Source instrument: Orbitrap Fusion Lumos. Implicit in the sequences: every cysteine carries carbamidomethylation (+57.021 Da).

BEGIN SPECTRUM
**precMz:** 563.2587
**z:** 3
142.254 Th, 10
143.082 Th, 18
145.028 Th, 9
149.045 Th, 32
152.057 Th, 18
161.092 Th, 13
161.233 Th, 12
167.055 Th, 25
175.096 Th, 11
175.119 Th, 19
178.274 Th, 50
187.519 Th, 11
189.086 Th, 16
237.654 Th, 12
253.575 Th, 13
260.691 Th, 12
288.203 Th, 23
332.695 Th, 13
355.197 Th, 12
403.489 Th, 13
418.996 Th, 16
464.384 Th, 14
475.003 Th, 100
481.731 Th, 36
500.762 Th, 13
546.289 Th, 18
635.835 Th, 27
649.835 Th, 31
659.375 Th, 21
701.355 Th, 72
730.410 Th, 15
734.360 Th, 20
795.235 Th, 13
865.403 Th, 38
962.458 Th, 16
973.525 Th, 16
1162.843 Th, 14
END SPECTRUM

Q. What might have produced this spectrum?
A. STMS(ph)DIDKALEELR, 99%

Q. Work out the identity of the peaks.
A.
m/z 175.119: y1
m/z 288.203: y2
m/z 546.289: y4
m/z 659.375: y5
m/z 730.410: y6
m/z 973.525: y8
m/z 189.086: b2
m/z 635.835: y11-H3PO4++
m/z 701.355: y12-H3PO4++
m/z 161.092: a2

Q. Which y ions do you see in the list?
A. y1, y2, y4, y5, y6 and y8.

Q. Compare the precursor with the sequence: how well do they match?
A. Computed m/z 563.2585, giving +0.4 ppm error.

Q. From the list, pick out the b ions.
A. b2.

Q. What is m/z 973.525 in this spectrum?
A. That's y8 at m/z 973.525, in other words the last 8 residues (DKALEELR), charge 1+.